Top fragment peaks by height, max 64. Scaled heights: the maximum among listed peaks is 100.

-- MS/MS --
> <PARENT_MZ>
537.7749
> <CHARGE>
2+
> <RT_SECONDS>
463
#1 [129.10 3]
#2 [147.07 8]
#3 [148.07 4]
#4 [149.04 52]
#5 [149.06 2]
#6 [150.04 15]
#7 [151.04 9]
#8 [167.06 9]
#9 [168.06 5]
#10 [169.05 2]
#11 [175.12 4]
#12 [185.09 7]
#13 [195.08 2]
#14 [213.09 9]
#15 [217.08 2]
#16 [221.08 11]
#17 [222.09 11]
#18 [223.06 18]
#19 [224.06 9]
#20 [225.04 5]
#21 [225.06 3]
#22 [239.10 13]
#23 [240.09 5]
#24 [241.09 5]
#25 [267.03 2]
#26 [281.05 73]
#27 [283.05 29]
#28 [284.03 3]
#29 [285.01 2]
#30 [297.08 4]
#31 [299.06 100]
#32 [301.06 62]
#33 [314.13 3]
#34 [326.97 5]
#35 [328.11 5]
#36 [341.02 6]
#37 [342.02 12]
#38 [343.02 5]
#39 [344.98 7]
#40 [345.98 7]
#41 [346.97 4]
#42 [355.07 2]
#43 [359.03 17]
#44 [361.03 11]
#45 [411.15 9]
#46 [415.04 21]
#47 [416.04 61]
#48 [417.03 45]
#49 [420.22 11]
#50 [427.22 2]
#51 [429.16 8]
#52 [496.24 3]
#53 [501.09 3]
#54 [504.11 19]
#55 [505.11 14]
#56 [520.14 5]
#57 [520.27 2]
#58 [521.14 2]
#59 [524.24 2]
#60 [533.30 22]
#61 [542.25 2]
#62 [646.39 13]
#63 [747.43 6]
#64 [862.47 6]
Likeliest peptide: DPDTIISASR - highly likely, 90%
Precursor mass error: -0.1 ppm | Explained intensity: 13% | Bonds covered: 6 of 9 | Protein: Small ribosomal subunit protein RACK1 (Rack1, O18640) | Residues: 27-36 | Precursor neutral mass: 1073.535 Da | Order taken from the database: D1-P2, S7-S9
Assignments: 533.30 (y5); 646.39 (y6); 420.22 (y4); 411.15 (b4-H2O); 213.09 (b2); 429.16 (b4); 185.09 (a2); 862.47 (y8); 747.43 (y7); 328.11 (b3); 175.12 (y1); 542.25 (b5); 524.24 (b5-H2O); 195.08 (b2-H2O)

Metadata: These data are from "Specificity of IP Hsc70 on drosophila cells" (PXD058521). Derived from Drosophila melanogaster. The sample: material: cells. Enzymatic digestion was performed using trypsin. Fragment spectra were generated by HCD and measured on Q Exactive HF.